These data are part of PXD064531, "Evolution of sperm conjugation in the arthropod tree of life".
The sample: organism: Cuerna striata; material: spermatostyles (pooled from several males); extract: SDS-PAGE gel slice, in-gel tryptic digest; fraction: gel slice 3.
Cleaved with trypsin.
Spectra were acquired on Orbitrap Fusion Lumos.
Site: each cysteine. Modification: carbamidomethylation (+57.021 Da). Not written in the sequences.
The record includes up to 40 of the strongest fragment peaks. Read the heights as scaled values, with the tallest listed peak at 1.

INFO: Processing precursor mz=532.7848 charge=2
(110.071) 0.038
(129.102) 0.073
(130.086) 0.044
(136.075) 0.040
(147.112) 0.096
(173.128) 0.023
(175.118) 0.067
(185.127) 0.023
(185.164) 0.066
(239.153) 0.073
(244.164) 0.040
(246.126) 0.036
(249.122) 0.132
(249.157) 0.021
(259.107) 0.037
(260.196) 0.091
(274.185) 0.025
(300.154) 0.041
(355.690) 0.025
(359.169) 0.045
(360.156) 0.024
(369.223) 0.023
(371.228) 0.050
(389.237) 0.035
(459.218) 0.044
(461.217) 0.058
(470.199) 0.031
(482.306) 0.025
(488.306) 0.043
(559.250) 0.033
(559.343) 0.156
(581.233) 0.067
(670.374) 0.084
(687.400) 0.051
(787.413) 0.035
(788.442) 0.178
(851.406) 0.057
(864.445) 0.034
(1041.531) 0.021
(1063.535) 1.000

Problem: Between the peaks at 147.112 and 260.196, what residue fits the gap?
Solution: The gap amounts to 113.084; the matching residue is leucine or isoleucine (L/I) at residue mass 113.084.

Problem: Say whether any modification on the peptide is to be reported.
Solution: No, none to report.

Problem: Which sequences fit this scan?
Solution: EFTQAVELK - very high, 99%

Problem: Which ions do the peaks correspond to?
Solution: 147.112 [y1], 260.196 [y2], 389.237 [y3], 488.306 [y4], 559.343 [y5], 687.400 [y6], 788.442 [y7], 129.102 [y1-H2O], 130.086 [y1-NH3], 371.228 [y3-H2O], 670.374 [y6-NH3], 259.107 [b2-H2O], 360.156 [b3-H2O], 559.250 [b5-H2O], 249.122 [a2], 300.154 [int AVE]

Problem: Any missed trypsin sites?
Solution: Missed sites: 0.

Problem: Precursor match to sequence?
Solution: The error is +0.1 ppm relative to the theoretical m/z of 532.7848.

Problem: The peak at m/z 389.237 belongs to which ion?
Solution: The ion y3 accounts for m/z 389.237: the last 3 residues (ELK), charge 1+.

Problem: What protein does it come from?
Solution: Prohibitin (g.24277, A0A1B6G636, Cuerna arida), residues 178 to 186.